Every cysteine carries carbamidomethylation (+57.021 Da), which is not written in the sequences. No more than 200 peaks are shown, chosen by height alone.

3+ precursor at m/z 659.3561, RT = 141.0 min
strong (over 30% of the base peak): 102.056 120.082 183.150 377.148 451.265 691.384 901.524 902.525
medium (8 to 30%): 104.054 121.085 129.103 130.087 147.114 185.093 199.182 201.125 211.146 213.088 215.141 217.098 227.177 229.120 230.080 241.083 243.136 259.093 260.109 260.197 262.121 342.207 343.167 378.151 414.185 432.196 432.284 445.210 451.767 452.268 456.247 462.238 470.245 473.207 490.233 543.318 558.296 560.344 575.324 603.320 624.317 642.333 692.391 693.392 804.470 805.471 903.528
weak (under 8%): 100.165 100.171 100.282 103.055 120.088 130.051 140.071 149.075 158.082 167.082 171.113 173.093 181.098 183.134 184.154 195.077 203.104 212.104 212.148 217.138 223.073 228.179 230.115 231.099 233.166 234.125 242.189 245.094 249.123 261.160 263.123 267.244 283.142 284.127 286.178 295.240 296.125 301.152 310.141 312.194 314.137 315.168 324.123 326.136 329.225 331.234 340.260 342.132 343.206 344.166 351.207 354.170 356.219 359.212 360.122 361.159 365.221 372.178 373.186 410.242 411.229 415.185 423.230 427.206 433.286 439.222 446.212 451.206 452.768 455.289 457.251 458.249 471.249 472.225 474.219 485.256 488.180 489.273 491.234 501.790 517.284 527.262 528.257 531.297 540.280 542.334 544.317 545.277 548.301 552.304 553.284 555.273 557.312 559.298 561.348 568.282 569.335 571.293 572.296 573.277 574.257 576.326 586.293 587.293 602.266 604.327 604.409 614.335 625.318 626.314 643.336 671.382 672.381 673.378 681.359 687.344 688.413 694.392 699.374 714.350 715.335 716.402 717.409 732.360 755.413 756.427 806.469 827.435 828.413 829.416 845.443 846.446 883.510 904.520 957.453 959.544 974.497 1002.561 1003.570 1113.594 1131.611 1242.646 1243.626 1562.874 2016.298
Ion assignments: 102.06 (imm E), 104.05 (imm M), 120.08 (imm F), 121.09 (imm F 13C), 129.10 (y1-H2O), 130.09 (y1-NH3), 147.11 (y1), 173.09 (internal-TA), 183.15 (internal-PI-CO), 184.15 (internal-PI-CO 13C), 199.18 (internal-LL-CO), 201.13 (internal-DL-CO), 203.10 (internal-ET-CO), 211.15 (internal-PI), 212.10 (internal-QT-H2O), 212.15 (internal-PI 13C), 213.09 (internal-ET-H2O), 215.14 (internal-LE-CO), 227.18 (internal-LL), 228.18 (internal-LL 13C), 229.12 (internal-DL), 230.08 (internal-ND), 230.12 (internal-QT), 231.10 (internal-ET), 234.13 (a2), 241.08 (internal-EE-H2O), 242.19 (y2-H2O), 243.14 (internal-LE), 245.09 (b2-NH3), 259.09 (internal-EE), 260.11 (internal-MQ), 260.20 (y2), 262.12 (b2), 263.12 (b2 13C), 283.14 (internal-QTA-H2O), 286.18 (internal-TAI), 301.15 (internal-QTA), 312.19 (internal-TPI), 331.23 (y3), 340.26 (internal-LLL), 342.21 (internal-DLL), 354.17 (internal-LEE-H2O), 356.22 (internal-LLE), 360.12 (b3-NH3), 361.16 (internal-MQT), 372.18 (internal-LEE), 377.15 (b3), 378.15 (b3 13C), 432.20 (internal-MQTA), 432.28 (y4), 433.29 (y4 13C), 451.27 (y8 2+), 451.77 (y8 2+ 13C), 452.27 (y8 2+ 13C2), 452.77 (y8 2+ 13C3), 455.29 (internal-DLLL), 456.25 (internal-NDLL), 457.25 (internal-NDLL 13C), 462.24 (a4), 470.25 (internal-PIMQ), 471.25 (internal-PIMQ 13C), 472.23 (b4-H2O), 473.21 (b4-NH3), 490.23 (b4), 491.23 (b4 13C), 501.79 (y9 2+), 542.33 (y5-H2O), 543.32 (y5-NH3), 544.32 (y5-NH3 13C), 557.31 (y10-H2O 2+), 560.34 (y5), 561.35 (y5 13C), 571.29 (internal-PIMQT), 572.30 (internal-PIMQT 13C), 575.32 (a5), 576.33 (a5 13C), 586.29 (b5-NH3), 587.29 (b5-NH3 13C), 603.32 (b5), 604.33 (b5 13C), 642.33 (internal-PIMQTA), 643.34 (internal-PIMQTA 13C), 673.38 (y6-H2O), 691.38 (y6), 692.39 (y6 13C), 693.39 (y6 13C2), 694.39 (y6 13C3), 699.37 (b6-NH3), 716.40 (b6), 717.41 (b6 13C), 804.47 (y7), 805.47 (y7 13C), 806.47 (y7 13C2), 827.44 (b7-H2O), 828.41 (b7-NH3), 845.44 (b7), 846.45 (b7 13C), 883.51 (y8-H2O), 901.52 (y8), 902.53 (y8 13C), 903.53 (y8 13C2), 957.45 (b8-NH3), 974.50 (b8), 1002.56 (y9), 1003.57 (y9 13C), 1113.59 (y10-H2O), 1131.61 (y10), 1242.65 (y11-H2O), 1243.63 (y11-NH3)
Matches:
- FNDLLLEETPIMQTAIK	99%
Molecular formula: C89H146N20O28S
Monoisotopic mass: 1975.0336 Da
Mass error: +6.5 ppm
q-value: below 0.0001
Protein's organism: Candida albicans

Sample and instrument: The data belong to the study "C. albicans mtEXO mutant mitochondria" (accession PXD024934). The analysed material came from Candida albicans. The sample: material: isolated mitochondria; extract: FASP trypsin digest. Proteins were digested with trypsin. MS instrument: LTQ Orbitrap Elite | fragmentation: HCD.